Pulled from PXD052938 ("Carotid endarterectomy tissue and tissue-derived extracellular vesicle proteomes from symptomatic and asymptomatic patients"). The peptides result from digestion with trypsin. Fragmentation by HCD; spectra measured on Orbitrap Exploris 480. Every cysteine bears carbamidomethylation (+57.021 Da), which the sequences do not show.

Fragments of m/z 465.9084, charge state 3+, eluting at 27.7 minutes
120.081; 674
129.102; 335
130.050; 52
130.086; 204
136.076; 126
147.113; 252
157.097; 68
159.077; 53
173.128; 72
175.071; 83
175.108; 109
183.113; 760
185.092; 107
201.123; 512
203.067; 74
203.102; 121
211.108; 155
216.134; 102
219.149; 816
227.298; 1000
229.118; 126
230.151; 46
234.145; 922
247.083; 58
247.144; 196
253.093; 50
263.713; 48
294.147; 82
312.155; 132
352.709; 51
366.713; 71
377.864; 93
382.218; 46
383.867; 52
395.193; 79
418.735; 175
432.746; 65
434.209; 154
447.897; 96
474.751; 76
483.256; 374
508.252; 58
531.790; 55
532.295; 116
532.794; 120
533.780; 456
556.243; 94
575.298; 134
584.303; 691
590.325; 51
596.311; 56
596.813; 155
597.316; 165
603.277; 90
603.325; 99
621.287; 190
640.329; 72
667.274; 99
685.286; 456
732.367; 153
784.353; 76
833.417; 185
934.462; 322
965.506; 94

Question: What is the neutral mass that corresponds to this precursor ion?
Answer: The expression (m/z − 1.00728) × 3 evaluates to 1394.703 Da.

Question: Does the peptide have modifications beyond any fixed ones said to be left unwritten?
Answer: No, nothing to report.

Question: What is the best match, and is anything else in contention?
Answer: EVTTEIRFADSK (confidence 99%)

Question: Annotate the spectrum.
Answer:
mz,ion
147.113,y1
234.145,y2
418.735,y7++
965.506,y8
483.256,y8++
533.780,y9++
584.303,y10++
229.118,b2
129.102,y1-H2O
130.086,y1-NH3
216.134,y2-H2O
575.298,y10-H2O++
211.108,b2-H2O
312.155,b3-H2O
201.123,a2
175.071,DS-CO internal
175.108,TT-CO internal
185.092,TT-H2O internal
203.067,DS internal
203.102,TT internal
120.081,immonium F

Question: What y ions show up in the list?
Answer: y1, y2, y7, y8, y9 and y10.

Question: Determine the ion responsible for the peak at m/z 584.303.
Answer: At m/z 584.303 the ion is y10++, which denotes the last 10 residues (TTEIRFADSK), charge 2+.